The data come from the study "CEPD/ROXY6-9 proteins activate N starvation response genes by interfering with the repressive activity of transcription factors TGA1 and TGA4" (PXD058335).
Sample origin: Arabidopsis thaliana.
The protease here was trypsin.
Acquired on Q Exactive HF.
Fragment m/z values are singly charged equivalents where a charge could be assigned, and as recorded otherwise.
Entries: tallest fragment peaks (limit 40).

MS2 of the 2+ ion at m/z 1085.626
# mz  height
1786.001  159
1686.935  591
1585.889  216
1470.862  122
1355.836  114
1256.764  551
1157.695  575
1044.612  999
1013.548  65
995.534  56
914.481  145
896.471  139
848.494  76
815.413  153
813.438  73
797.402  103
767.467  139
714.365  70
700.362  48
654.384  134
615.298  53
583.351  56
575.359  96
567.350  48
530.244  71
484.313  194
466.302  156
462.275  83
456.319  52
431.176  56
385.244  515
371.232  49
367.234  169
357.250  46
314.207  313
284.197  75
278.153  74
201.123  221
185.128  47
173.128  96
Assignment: TVLAVTDDVVLPVSSVLAIMK (prob. 0.99)
Modifications: none
Chemical formula: C98H172N22O30S
Theoretical neutral mass: 2169.2330 Da
Intensity explained: 91%
Cleavages seen: 14 of 20
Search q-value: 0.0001
Observed mass: 2169.237 Da
Order not fixed by the main ion series: T1-V2, P12-V13, S14-V16, A18-I19, M20-K21
Assignments: 278.153 (y2+), 462.275 (y4+), 575.359 (y5+), 848.494 (y8+), 1044.612 (y10+), 1157.695 (y11+), 1256.764 (y12+), 1355.836 (y13+), 1470.862 (y14+), 1585.889 (y15+), 1686.935 (y16+), 1786.001 (y17+), 201.123 (b2+), 314.207 (b3+), 385.244 (b4+), 484.313 (b5+), 815.413 (b8+), 914.481 (b9+), 1013.548 (b10+), 367.234 (b4-H2O+), 466.302 (b5-H2O+), 567.350 (b6-H2O+), 797.402 (b8-H2O+), 896.471 (b9-H2O+), 995.534 (b10-H2O+), 173.128 (a2+), 357.250 (a4+), 456.319 (a5+), 185.128 (int LA), 284.197 (int VLA), 371.232 (int SVLA), 431.176 (int VTDD)